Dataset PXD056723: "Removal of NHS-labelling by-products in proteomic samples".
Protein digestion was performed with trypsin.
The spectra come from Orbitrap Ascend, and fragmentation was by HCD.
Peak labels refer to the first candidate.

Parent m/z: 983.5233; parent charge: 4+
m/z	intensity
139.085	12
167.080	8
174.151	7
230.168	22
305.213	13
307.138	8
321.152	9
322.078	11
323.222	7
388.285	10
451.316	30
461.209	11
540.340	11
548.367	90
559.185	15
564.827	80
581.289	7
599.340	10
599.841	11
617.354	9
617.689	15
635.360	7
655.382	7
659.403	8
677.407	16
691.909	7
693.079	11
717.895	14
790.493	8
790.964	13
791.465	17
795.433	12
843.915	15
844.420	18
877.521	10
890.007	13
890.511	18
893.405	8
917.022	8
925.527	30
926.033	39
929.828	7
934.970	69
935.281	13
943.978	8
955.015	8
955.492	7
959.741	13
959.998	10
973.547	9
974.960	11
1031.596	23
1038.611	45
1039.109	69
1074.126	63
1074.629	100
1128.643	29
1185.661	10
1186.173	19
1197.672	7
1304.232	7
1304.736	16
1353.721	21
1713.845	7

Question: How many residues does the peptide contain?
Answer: Residues: 29.

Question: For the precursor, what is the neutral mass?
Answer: A neutral mass of 3930.064 Da follows from (m/z − 1.00728) × 4.

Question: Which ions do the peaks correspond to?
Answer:
- 451.32: y1 +K[TMTpro]
- 548.37: y2 +P
- 677.41: y3 +E
- 790.49: y4 +L
- 877.52: y5 +S
- 1031.60: y7 +PG
- 1128.64: y8 +P
- 564.83: y8^2+
- 540.34: b4^2+
- 691.91: b7^2+ +TTT
- 790.96: b9^2+ +PT
- 890.01: b11^2+ +PT
- 925.53: b12^2+ +A
- 617.35: b12^3+
- 1038.61: b14^2+ +IL
- 1074.13: b15^2+ +A
- 659.40: y3-H2O
- 1197.67: y9-H3PO4
- 599.34: y9-H3PO4^2+
- 843.92: y14-H3PO4^2+
- 973.55: b13-NH3^2+
- 322.08: internal-PGS[Phospho]
- 581.29: internal-PPGSLE
- 305.21: whole tag
- 599.84: y9-H3PO4^2+ isotope
- 617.69: b12^3+ isotope
- 791.47: b9^2+ isotope
- 844.42: y14-H3PO4^2+ isotope
- 890.51: b11^2+ isotope
- 926.03: b12^2+ isotope
- 1039.11: b14^2+ isotope
- 1074.63: b15^2+ isotope

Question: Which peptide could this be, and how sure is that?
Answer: {"[TMTpro]-RK[TMTpro]ADTTTPTPTAILAPGS[Phospho]PAS[Phospho]PPGSLEPK[TMTpro]": "99%"}